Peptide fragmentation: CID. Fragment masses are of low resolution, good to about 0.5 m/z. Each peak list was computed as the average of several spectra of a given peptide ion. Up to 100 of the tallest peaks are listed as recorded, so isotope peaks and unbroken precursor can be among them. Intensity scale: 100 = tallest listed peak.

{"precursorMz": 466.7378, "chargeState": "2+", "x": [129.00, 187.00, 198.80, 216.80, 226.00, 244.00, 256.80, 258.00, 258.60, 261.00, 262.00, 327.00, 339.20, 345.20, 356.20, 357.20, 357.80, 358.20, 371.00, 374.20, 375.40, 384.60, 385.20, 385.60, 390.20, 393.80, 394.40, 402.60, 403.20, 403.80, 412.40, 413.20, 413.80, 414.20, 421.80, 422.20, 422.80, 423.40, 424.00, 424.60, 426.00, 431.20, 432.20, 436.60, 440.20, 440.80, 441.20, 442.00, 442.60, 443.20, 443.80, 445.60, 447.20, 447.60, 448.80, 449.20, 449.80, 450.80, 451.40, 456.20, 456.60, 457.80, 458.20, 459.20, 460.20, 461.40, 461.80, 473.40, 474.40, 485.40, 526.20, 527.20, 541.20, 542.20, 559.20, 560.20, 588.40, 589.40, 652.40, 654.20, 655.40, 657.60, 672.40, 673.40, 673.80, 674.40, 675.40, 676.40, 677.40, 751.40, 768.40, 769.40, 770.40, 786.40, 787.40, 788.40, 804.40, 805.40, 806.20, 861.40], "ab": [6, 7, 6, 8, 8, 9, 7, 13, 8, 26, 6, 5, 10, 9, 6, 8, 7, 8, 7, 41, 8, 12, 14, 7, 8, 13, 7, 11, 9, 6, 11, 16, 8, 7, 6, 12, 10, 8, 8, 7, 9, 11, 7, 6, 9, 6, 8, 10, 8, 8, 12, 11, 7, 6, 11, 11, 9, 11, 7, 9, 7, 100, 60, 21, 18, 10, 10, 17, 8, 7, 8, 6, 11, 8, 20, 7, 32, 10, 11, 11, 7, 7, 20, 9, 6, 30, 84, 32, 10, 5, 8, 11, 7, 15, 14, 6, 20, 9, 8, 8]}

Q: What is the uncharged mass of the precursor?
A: 931.461 Da, i.e. (m/z − 1.00728) × 2.

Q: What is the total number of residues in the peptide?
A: Length: 9 residues.

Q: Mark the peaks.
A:
261.00	y2 +NK
374.20	y3 +L
473.40	y4 +V
588.40	y5 +D
675.40	y6 +S
804.40	y7 +E
861.40	y8 +G
258.00	b3 +AGE
345.20	b4 +S
559.20	b6 +DV
672.40	b7 +L
786.40	b8 +N
356.20	y3-H2O
357.20	y3-NH3
541.20	b6-H2O
768.40	b8-H2O
769.40	b8-NH3
457.80	precursor-H2O^2
375.40	y3 isotope
560.20	b6 isotope
589.40	y5 isotope
673.40	b7 isotope
676.40	y6 isotope
770.40	b8-NH3 isotope
805.40	y7 isotope

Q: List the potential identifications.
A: {"AGESDVLNK": 0.99}

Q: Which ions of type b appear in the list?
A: b3, b4, b6, b7 and b8.

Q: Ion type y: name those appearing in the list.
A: y2, y3, y4, y5, y6, y7 and y8.

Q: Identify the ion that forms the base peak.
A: The peak at m/z 457.80 belongs to precursor-H2O^2, i.e. the whole peptide after loss of water.